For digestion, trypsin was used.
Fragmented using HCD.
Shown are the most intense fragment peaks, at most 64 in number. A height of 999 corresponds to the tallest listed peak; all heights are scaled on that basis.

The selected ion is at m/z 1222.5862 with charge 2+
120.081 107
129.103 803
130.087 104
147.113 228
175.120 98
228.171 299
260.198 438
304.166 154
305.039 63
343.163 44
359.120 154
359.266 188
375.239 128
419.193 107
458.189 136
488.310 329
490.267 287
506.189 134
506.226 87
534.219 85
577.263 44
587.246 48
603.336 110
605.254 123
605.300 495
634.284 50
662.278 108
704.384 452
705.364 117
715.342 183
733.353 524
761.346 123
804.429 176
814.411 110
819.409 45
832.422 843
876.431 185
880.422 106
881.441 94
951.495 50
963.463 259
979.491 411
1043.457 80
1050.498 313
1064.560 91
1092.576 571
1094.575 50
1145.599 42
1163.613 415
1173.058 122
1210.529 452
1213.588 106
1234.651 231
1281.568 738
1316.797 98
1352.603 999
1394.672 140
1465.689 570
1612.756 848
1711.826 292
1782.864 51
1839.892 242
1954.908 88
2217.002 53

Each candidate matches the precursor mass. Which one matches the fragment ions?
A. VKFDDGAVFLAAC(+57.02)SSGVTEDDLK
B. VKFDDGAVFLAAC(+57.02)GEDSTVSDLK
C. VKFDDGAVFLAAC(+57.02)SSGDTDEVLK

It's C: VKFDDGAVFLAAC(+57.02)SSGDTDEVLK. Matched b and y ions: 28 for A, 25 for B and 33 for C.

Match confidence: confident, 99%
Assignments: immonium F at 120.081, y1-H2O at 129.103, y1-NH3 at 130.087, y1 at 147.113, b2 at 228.171, y2 at 260.198, internal-DGAV at 343.163, internal-DDGA at 359.120, y3 at 359.266, b3 at 375.239, y4 at 488.310, b4 at 490.267, internal-KFDD at 506.226, y5 at 603.336, b5 at 605.300, y6 at 704.384, b7-H2O at 715.342, b7 at 733.353, a8 at 804.429, b8-H2O at 814.411, y7 at 819.409, b8 at 832.422, y8 at 876.431, a9 at 951.495, y9 at 963.463, b9 at 979.491, b20^2 at 1043.457, y10 at 1050.498, b10 at 1092.576, b11-H2O at 1145.599, b11 at 1163.613, y22^2 at 1173.058, y11 at 1210.529, parent-H2O^2 at 1213.588, b12 at 1234.651, y12 at 1281.568, y13 at 1352.603, b13 at 1394.672, y14 at 1465.689, y15 at 1612.756, y16 at 1711.826, y17 at 1782.864, y18 at 1839.892, y19 at 1954.908, y21 at 2217.002